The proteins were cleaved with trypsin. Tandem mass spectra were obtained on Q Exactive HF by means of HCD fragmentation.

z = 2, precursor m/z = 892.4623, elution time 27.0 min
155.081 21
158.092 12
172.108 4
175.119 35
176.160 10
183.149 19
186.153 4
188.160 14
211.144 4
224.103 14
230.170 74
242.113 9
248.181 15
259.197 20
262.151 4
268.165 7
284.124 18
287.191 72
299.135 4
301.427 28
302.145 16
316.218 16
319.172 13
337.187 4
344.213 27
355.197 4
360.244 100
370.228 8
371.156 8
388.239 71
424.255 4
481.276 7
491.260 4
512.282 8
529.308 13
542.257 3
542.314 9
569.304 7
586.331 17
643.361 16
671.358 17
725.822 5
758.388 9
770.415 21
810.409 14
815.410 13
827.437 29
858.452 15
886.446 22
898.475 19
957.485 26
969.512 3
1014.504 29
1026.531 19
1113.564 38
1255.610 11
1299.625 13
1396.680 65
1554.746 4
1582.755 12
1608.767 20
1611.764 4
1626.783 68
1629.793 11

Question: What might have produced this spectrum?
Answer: [TMT6plex]-GTPGESGAAGPSGPIGSR (prob. 99%)

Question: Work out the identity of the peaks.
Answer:
ion	m/z
int. PG	155.081
y1-NH3	158.092
y1	175.119
int. PI-CO	183.149
int. PI	211.144
int. GPS-H2O	224.103
whole tag	230.170
int. GPS	242.113
a1	259.197
y2	262.151
int. GPI	268.165
int. PGE	284.124
b1	287.191
int. GPSG	299.135
y3-NH3	302.145
y3	319.172
int. SGPI	355.197
a2	360.244
b2-H2O	370.228
int. PGES	371.156
b2	388.239
y5-NH3	512.282
y5	529.308
b4	542.314
y6-NH3	569.304
y6	586.331
a5	643.361
b5	671.358
b6	758.388
y8	770.415
y9-NH3	810.409
b7	815.410
y9	827.437
a8	858.452
b8	886.446
y10	898.475
b9	957.485
y11	969.512
b10	1014.504
y12	1026.531
y13	1113.564
b13	1255.610
y15	1299.625
y16	1396.680

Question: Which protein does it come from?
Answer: Collagen alpha-2(I) chain (Col1a2, Q01149), residues 598 to 615.